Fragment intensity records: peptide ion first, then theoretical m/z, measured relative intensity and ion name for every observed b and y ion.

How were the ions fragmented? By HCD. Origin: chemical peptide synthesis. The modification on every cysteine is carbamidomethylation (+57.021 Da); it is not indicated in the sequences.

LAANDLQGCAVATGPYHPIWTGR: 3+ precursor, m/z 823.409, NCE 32
175.119, Intensität 8 "y1+"
185.128, Intensität 49 "b2+"
232.140, Intensität 7 "y2+"
256.166, Intensität 10 "b3+"
333.188, Intensität 13 "y3+"
365.206, Intensität 2 "y6++"
370.208, Intensität 4 "b4+"
433.735, Intensität 6 "y7++"
485.235, Intensität 18 "b5+"
515.267, Intensität 1 "y8++"
519.267, Intensität 20 "y4+"
563.793, Intensität 9 "y9++"
592.304, Intensität 19 "y10++"
598.320, Intensität 4 "b6+"
632.352, Intensität 5 "y5+"
642.828, Intensität 18 "y11++"
678.346, Intensität 27 "y12++"
726.378, Intensität 3 "b7+"
727.881, Intensität 14 "y13++"
729.404, Intensität 100 "y6+"
763.399, Intensität 14 "y14++"
783.400, Intensität 1 "b8+"
843.414, Intensität 8 "y15++"
866.463, Intensität 19 "y7+"
871.925, Intensität 43 "y16++"
918.939, Intensität 3 "b18++"
935.954, Intensität 16 "y17++"
943.430, Intensität 1 "b9+"
975.481, Intensität 2 "b19++"
992.497, Intensität 9 "y18++"
1014.467, Intensität 7 "b10+"
1029.526, Intensität 4 "y8+"
1050.010, Intensität 6 "y19++"
1107.031, Intensität 5 "y20++"
1113.536, Intensität 1 "b11+"
1126.579, Intensität 23 "y9+"
1142.550, Intensität 6 "y21++"
1178.069, Intensität 1 "y22++"
1183.601, Intensität 35 "y10+"
1284.648, Intensität 30 "y11+"
1355.686, Intensität 34 "y12+"
1454.754, Intensität 9 "y13+"
1525.791, Intensität 5 "y14+"
1685.822, Intensität 1 "y15+"
1742.843, Intensität 3 "y16+"
1870.902, Intensität 1 "y17+"

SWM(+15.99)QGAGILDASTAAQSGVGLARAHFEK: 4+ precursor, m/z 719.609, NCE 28
147.113, Intensität 29 "y1+"
274.119, Intensität 30 "b2+"
514.785, Intensität 12 "y9++"
548.294, Intensität 11 "y16+++"
560.283, Intensität 11 "y4+"
564.320, Intensität 12 "y10++"
592.830, Intensität 15 "y11++"
606.234, Intensität 10 "b5+"
636.346, Intensität 35 "y12++"
700.376, Intensität 38 "y13++"
734.293, Intensität 35 "b7+"
735.894, Intensität 100 "y14++"
757.401, Intensität 11 "y23+++"
771.413, Intensität 70 "y15++"
776.408, Intensität 8 "y24+++"
821.937, Intensität 50 "y16++"
847.377, Intensität 50 "b8+"
865.453, Intensität 77 "y17++"
900.971, Intensität 17 "y18++"
958.485, Intensität 45 "y19++"
960.461, Intensität 27 "b9+"
1015.027, Intensität 16 "y20++"
1028.564, Intensität 22 "y9+"
1075.488, Intensität 11 "b10+"
1271.686, Intensität 11 "y12+"

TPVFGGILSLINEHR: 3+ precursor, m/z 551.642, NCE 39
156.593, Intensität 2 "y2++"
175.119, Intensität 38 "y1+"
199.108, Intensität 25 "b2+"
278.135, Intensität 5 "y4++"
298.176, Intensität 21 "b3+"
312.178, Intensität 58 "y2+"
334.677, Intensität 10 "y5++"
391.219, Intensität 4 "y6++"
434.735, Intensität 5 "y7++"
441.220, Intensität 15 "y3+"
445.245, Intensität 8 "b4+"
491.277, Intensität 4 "y8++"
502.266, Intensität 3 "b5+"
547.819, Intensität 1 "y9++"
555.263, Intensität 100 "y4+"
559.287, Intensität 20 "b6+"
576.330, Intensität 1 "y10++"
604.841, Intensität 2 "y11++"
668.347, Intensität 78 "y5+"
672.372, Intensität 26 "b7+"
678.375, Intensität 2 "y12++"
781.432, Intensität 28 "y6+"
785.456, Intensität 4 "b8+"
868.464, Intensität 66 "y7+"
872.488, Intensität 2 "b9+"
981.548, Intensität 27 "y8+"
1094.632, Intensität 2 "y9+"
1151.653, Intensität 2 "y10+"
1208.675, Intensität 8 "y11+"
1355.743, Intensität 2 "y12+"

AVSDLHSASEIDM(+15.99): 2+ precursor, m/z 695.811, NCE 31
166.053, Intensität 80 "y1+"
171.113, Intensität 14 "b2+"
281.080, Intensität 100 "y2+"
373.172, Intensität 3 "b4+"
394.164, Intensität 11 "y3+"
623.315, Intensität 17 "b6+"
710.347, Intensität 14 "b7+"
781.384, Intensität 14 "b8+"
868.416, Intensität 9 "b9+"
997.458, Intensität 35 "b10+"
1018.451, Intensität 2 "y9+"
1110.543, Intensität 26 "b11+"
1133.478, Intensität 2 "y10+"
1220.510, Intensität 10 "y11+"
1225.570, Intensität 19 "b12+"

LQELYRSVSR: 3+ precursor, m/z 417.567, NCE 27
175.119, Intensität 3 "y1+"
242.150, Intensität 7 "b2+"
262.151, Intensität 1 "y2+"
302.680, Intensität 1 "y5++"
361.219, Intensität 1 "y3+"
371.193, Intensität 1 "b3+"
384.212, Intensität 5 "y6++"
440.754, Intensität 13 "y7++"
448.251, Intensität 3 "y4+"
505.275, Intensität 100 "y8++"
569.304, Intensität 81 "y9++"

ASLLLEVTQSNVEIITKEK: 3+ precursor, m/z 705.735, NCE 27
147.113, Intensität 3 "y1+"
159.076, Intensität 4 "b2+"
272.160, Intensität 21 "b3+"
276.155, Intensität 3 "y2+"
385.245, Intensität 19 "b4+"
404.250, Intensität 3 "y3+"
498.329, Intensität 5 "b5+"
505.298, Intensität 7 "y4+"
537.314, Intensität 1 "y9++"
580.830, Intensität 2 "y10++"
618.382, Intensität 6 "y5+"
627.371, Intensität 3 "b6+"
644.859, Intensität 7 "y11++"
695.383, Intensität 31 "y12++"
726.440, Intensität 1 "b7+"
731.466, Intensität 5 "y6+"
744.917, Intensität 34 "y13++"
809.438, Intensität 69 "y14++"
860.509, Intensität 9 "y7+"
865.980, Intensität 100 "y15++"
922.522, Intensität 41 "y16++"
959.577, Intensität 3 "y8+"
979.064, Intensität 9 "y17++"
1022.580, Intensität 3 "y18++"
1073.620, Intensität 3 "y9+"
1160.652, Intensität 10 "y10+"
1288.711, Intensität 4 "y11+"
1389.758, Intensität 6 "y12+"
1488.827, Intensität 2 "y13+"

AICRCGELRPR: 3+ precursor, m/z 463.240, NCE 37
175.119, Intensität 21 "y1+"
185.128, Intensität 7 "b2+"
214.640, Intensität 2 "y3++"
271.182, Intensität 100 "y4++"
272.172, Intensität 32 "y2+"
345.159, Intensität 1 "b3+"
364.214, Intensität 5 "y6++"
428.273, Intensität 2 "y3+"
444.229, Intensität 13 "y7++"
501.260, Intensität 5 "b4+"
522.280, Intensität 2 "y8++"
541.357, Intensität 4 "y4+"
558.774, Intensität 5 "b9++"
602.295, Intensität 11 "y9++"
607.300, Intensität 2 "b10++"
658.837, Intensität 3 "y10++"
661.291, Intensität 1 "b5+"
718.312, Intensität 3 "b6+"
727.421, Intensität 2 "y6+"
847.355, Intensität 25 "b7+"
887.452, Intensität 3 "y7+"
960.439, Intensität 2 "b8+"

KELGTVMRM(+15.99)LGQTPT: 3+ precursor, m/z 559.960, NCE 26
120.066, Intensität 6 "y1+"
217.118, Intensität 100 "y2+"
258.145, Intensität 1 "b2+"
318.166, Intensität 8 "y3+"
371.229, Intensität 1 "b3+"
458.258, Intensität 2 "b8++"
529.298, Intensität 1 "b5+"
531.775, Intensität 2 "b9++"
588.317, Intensität 6 "b10++"
616.828, Intensität 6 "b11++"
628.366, Intensität 1 "b6+"
680.857, Intensität 29 "b12++"
731.381, Intensität 99 "b13++"
779.908, Intensität 1 "b14++"

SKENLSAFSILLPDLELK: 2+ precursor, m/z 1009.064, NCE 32
147.113, Intensität 10 "y1+"
216.134, Intensität 15 "b2+"
260.197, Intensität 19 "y2+"
345.177, Intensität 9 "b3+"
389.239, Intensität 6 "y3+"
459.220, Intensität 8 "b4+"
502.324, Intensität 16 "y4+"
572.304, Intensität 12 "b5+"
659.336, Intensität 6 "b6+"
714.403, Intensität 100 "y6+"
730.373, Intensität 8 "b7+"
827.487, Intensität 25 "y7+"
877.441, Intensität 7 "b8+"
940.571, Intensität 22 "y8+"
964.473, Intensität 6 "b9+"
1053.655, Intensität 11 "y9+"
1077.557, Intensität 11 "b10+"
1140.688, Intensität 20 "y10+"
1190.642, Intensität 14 "b11+"
1287.756, Intensität 19 "y11+"
1303.726, Intensität 15 "b12+"
1358.793, Intensität 13 "y12+"
1445.825, Intensität 27 "y13+"
1515.805, Intensität 3 "b14+"
1558.909, Intensität 6 "y14+"
1672.952, Intensität 6 "y15+"
1801.995, Intensität 2 "y16+"

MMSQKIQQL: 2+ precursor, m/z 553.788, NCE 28
132.102, Intensität 8 "y1+"
260.160, Intensität 14 "y2+"
263.088, Intensität 36 "b2+"
350.120, Intensität 7 "b3+"
388.219, Intensität 7 "y3+"
424.212, Intensität 3 "b7++"
478.179, Intensität 4 "b4+"
488.268, Intensität 5 "y8++"
501.303, Intensität 5 "y4+"
606.274, Intensität 5 "b5+"
629.398, Intensität 16 "y5+"
719.358, Intensität 14 "b6+"
757.457, Intensität 9 "y6+"
844.489, Intensität 100 "y7+"
847.416, Intensität 22 "b7+"
975.529, Intensität 24 "y8+"

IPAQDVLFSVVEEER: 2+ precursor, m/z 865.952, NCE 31
175.119, Intensität 14 "y1+"
211.144, Intensität 21 "b2+"
282.181, Intensität 10 "b3+"
304.162, Intensität 16 "y2+"
410.240, Intensität 9 "b4+"
433.204, Intensität 11 "y3+"
525.267, Intensität 17 "b5+"
562.247, Intensität 12 "y4+"
624.335, Intensität 27 "b6+"
661.315, Intensität 20 "y5+"
725.365, Intensität 2 "y12++"
737.419, Intensität 5 "b7+"
760.384, Intensität 17 "y6+"
809.410, Intensität 33 "y14++"
847.416, Intensität 63 "y7+"
884.488, Intensität 2 "b8+"
994.484, Intensität 100 "y8+"
1107.568, Intensität 100 "y9+"
1206.636, Intensität 40 "y10+"
1321.663, Intensität 53 "y11+"
1449.722, Intensität 25 "y12+"
1520.759, Intensität 45 "y13+"
1617.812, Intensität 7 "y14+"

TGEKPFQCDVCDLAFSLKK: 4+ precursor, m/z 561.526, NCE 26
147.113, Intensität 16 "y1+"
159.076, Intensität 31 "b2+"
275.208, Intensität 6 "y2+"
288.119, Intensität 9 "b3+"
311.700, Intensität 11 "y5++"
347.218, Intensität 11 "y6++"
388.292, Intensität 3 "y3+"
394.701, Intensität 20 "b7++"
403.760, Intensität 10 "y7++"
416.214, Intensität 5 "b4+"
461.274, Intensität 5 "y8++"
474.716, Intensität 7 "b8++"
475.324, Intensität 17 "y4+"
485.904, Intensität 9 "y12+++"
528.590, Intensität 7 "y13+++"
532.229, Intensität 30 "b9++"
541.289, Intensität 31 "y9++"
581.763, Intensität 12 "b10++"
590.823, Intensität 23 "y10++"
609.964, Intensität 8 "y15+++"
622.392, Intensität 42 "y5+"
648.337, Intensität 36 "y11++"
652.662, Intensität 29 "y16+++"
660.335, Intensität 16 "b6+"
695.676, Intensität 50 "y17+++"
714.683, Intensität 100 "y18+++"
719.292, Intensität 48 "b12++"
728.352, Intensität 84 "y12++"
775.834, Intensität 6 "b13++"
788.394, Intensität 12 "b7+"
792.381, Intensität 5 "y13++"
806.513, Intensität 8 "y7+"
914.442, Intensität 18 "y15++"
921.540, Intensität 8 "y8+"
1081.571, Intensität 8 "y9+"

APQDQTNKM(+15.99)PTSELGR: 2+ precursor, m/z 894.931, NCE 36
169.097, Intensität 10 "b2+"
175.119, Intensität 8 "y1+"
232.140, Intensität 11 "y2+"
297.156, Intensität 6 "b3+"
345.224, Intensität 21 "y3+"
412.183, Intensität 17 "b4+"
474.267, Intensität 3 "y4+"
540.241, Intensität 10 "b5+"
561.299, Intensität 12 "y5+"
641.289, Intensität 3 "b6+"
662.347, Intensität 6 "y6+"
689.343, Intensität 3 "y12++"
746.857, Intensität 5 "y13++"
755.332, Intensität 3 "b7+"
759.400, Intensität 100 "y7+"
859.412, Intensität 9 "y15++"
883.427, Intensität 8 "b8+"
906.435, Intensität 14 "y8+"
1034.530, Intensität 2 "y9+"
1148.573, Intensität 8 "y10+"
1249.620, Intensität 5 "y11+"